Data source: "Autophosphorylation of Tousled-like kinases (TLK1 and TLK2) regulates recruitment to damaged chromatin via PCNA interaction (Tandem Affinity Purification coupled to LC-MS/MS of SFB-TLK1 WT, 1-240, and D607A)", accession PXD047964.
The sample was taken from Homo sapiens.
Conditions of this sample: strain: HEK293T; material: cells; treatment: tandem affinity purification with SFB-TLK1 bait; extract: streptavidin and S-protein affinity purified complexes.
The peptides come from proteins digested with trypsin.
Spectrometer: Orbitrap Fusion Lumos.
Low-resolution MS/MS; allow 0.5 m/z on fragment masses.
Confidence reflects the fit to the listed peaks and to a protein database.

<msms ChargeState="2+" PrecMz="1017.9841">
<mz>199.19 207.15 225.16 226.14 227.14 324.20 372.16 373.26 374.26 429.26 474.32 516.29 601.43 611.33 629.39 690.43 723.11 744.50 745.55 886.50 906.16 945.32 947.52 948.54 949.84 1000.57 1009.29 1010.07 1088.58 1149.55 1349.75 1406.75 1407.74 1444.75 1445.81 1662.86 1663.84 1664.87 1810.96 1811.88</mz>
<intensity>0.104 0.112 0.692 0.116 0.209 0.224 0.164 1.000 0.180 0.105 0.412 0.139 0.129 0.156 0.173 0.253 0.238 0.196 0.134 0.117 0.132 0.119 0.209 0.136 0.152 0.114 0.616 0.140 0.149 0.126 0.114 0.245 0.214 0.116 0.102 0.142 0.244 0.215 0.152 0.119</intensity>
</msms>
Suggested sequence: HSFGSLGSLSDKESETPEK
Estimated confidence: near certain
Competing matches: nothing close
Mods: none
Error: -0.3 ppm
Share of listed intensity explained: 78%
Backbone bonds with an ion: 12 of 18
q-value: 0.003
Organism: Homo sapiens
Observed mass: 2033.954 Da
Residues whose order the peaks leave open: S8-L9, S10-D11, K12-E13, S14-E15, P17-K19
Peaks accounted for: 373.26 (y3), 225.16 (b2), 1009.29 (precursor-H2O++), 474.32 (y4), 690.43 (y6), 1406.75 (y13), 1663.84 (y16), 1664.87 (y16 M+1), 1407.74 (y13 M+1), 947.52 (y8), 374.26 (y3 M+1), 629.39 (b6), 372.16 (b3), 611.33 (b6-H2O), 949.84 (y18++), 1810.96 (y17), 1088.58 (b11), 1662.86 (b16), 516.29 (b5), 948.54 (y8 M+1), 906.16 (y17++), 601.43 (a6), 1149.55 (y10), 1811.88 (y17 M+1), 886.50 (b9), 1349.75 (y12), 207.15 (b2-H2O), 429.26 (b4)